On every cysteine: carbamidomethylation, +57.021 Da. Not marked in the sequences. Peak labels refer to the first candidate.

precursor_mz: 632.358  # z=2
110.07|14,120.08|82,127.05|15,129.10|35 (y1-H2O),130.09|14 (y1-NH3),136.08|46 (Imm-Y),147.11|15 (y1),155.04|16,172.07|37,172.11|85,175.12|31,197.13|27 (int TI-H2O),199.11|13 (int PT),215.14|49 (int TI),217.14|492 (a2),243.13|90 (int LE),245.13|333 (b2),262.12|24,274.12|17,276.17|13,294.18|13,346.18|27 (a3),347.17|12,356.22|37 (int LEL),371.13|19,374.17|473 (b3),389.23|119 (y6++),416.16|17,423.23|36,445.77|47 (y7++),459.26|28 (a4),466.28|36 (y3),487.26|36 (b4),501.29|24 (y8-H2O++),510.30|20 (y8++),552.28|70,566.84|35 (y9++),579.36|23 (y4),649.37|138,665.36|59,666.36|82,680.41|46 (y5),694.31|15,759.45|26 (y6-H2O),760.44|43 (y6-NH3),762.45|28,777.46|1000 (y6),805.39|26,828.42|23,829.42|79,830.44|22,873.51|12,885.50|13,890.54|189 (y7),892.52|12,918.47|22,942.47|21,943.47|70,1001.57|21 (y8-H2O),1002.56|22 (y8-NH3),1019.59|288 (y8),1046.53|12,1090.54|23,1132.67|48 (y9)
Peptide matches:
1. MLELPTIYRK (confidence 0.99)
PTMs: none; Monoisotopic mass: 1262.7057 Da; Protein match: CST complex subunit STN1 (STN1, Q9H668); Precursor neutral mass: 1262.701 Da; Order not shown by the fragments: Y8-R9

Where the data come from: Species of origin: Homo sapiens. The peptides result from digestion with trypsin. Fragment ions were generated by HCD.